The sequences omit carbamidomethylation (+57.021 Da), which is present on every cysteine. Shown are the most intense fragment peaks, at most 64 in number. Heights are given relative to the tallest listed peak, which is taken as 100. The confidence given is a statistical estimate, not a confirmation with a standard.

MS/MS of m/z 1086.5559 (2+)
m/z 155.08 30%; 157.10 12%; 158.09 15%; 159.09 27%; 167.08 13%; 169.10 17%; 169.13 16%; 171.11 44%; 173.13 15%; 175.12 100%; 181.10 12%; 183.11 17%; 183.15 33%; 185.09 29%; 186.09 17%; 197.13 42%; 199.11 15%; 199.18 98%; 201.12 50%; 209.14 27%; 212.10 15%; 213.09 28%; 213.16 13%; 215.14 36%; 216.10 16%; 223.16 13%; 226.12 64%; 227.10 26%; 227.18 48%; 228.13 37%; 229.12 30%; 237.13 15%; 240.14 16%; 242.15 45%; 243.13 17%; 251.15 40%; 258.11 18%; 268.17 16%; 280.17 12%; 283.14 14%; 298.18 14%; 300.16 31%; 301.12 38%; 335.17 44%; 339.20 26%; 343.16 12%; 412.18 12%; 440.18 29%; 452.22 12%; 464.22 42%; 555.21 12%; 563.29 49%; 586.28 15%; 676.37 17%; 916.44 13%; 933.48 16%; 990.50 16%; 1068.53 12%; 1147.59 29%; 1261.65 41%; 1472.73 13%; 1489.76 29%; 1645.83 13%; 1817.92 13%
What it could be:
- IIQGDGVDINTLQEIVEGMK (confidence 99%)
Modified residues: none; Molecular formula: C93H158N24O33S; Monoisotopic mass: 2171.1144 Da; Mass error: -7.9 ppm; Explained intensity: 30%; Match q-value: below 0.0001; Source protein: Nicotinamide phosphoribosyltransferase (NAMPT, A0ABI7XB65); Order taken from the database: G4-D5, G6-V7, D8-I9, T11-L12, Q13-E14, G18-K20
What each peak is: 335.17 is y3 | 464.22 is y4 | 563.29 is y5 | 676.37 is y6 | 933.48 is y8 | 1147.59 is y10 | 1261.65 is y11 | 1489.76 is y13 | 1645.83 is y15 | 1817.92 is y17 | 227.18 is b2 | 916.44 is y8-NH3 | 1472.73 is y13-NH3 | 199.18 is a2 | 301.12 is int. QGD | 343.16 is int. DIN

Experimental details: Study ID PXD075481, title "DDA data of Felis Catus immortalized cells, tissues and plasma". The sample was taken from Felis catus. Proteins were proteolysed with trypsin. The spectra come from Q Exactive HF, and fragmentation was by HCD.